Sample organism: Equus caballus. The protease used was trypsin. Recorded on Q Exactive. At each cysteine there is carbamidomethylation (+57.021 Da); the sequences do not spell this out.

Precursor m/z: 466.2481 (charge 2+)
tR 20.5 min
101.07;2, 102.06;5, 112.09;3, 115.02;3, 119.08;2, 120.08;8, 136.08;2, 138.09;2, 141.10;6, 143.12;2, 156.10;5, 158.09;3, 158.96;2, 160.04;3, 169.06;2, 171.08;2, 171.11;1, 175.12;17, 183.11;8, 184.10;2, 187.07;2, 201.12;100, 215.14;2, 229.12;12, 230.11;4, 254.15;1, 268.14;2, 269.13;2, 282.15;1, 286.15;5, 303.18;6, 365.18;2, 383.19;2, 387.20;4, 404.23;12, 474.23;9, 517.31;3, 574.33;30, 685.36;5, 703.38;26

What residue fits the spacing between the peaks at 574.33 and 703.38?
The interval measures 129.05 and matches glutamate (E), residue mass 129.04.

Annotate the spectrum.
175.12 -> y1, 303.18 -> y2, 404.23 -> y3, 517.31 -> y4, 574.33 -> y5, 703.38 -> y6, 229.12 -> b2, 158.09 -> y1-NH3, 286.15 -> y2-NH3, 387.20 -> y3-NH3, 685.36 -> y6-H2O, 201.12 -> a2, 143.12 -> internal GL-CO, 169.06 -> internal EG-H2O, 171.11 -> internal GL, 187.07 -> internal EG, 215.14 -> internal LT, 230.11 -> internal TQ, 101.07 -> Q immonium, 102.06 -> E immonium, 112.09 -> R-NH3 immonium

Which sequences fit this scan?
DLEGLTQR [99%]

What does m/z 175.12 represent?
Ion: y1. m/z: 175.12. Corresponds to the last residue (R), charge 1+.

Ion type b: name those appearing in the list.
b2.

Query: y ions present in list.
y1, y2, y3, y4, y5 and y6.